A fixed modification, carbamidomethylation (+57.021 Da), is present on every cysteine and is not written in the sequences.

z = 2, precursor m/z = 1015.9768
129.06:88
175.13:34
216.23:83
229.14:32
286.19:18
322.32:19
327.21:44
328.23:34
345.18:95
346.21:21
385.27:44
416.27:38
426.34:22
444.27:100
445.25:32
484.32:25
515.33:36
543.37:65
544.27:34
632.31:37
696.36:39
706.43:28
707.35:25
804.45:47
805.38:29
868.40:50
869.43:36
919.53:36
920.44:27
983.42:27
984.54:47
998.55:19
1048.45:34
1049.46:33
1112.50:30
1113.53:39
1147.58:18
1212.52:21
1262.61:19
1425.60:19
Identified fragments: 175.13 (y1), 322.32 (y2), 696.36 (y5), 868.40 (y7), 983.42 (y8), 1112.50 (y9), 216.23 (b2), 345.18 (b3), 444.27 (b4), 543.37 (b5), 706.43 (b6), 919.53 (b8), 1048.45 (b9), 327.21 (b3-H2O), 426.34 (b4-H2O), 416.27 (a4), 515.33 (a5), 445.25 (b4 M+1)
Candidates:
1. SKEVVYNVEDGDVM(ox)QFR (99%)
PTMs: oxidation on M14
Formula: C87H135N23O31S
Theoretical neutral mass: 2029.9415 Da
Precursor mass error: -1.2 ppm
Bond coverage: 11 of 16
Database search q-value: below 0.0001
Source protein: Uncharacterized protein (SPN3US_0108, G5DEK1)
Position in protein: 10-26
Protein's organism: Salmonella phage
Neutral mass: 2029.939 Da
Residues whose order the peaks leave open: S1-K2, N7-V8, G11-D12, V13-Q15

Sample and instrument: The sample analysed here came from Salmonella phage SPN3US. Sample conditions: material: cells; medium: M9CA medium with glucose. Proteins were subjected to digestion with trypsin. Instrument | Orbitrap Fusion Lumos. Fragment masses are of low resolution, good to about 0.5 m/z.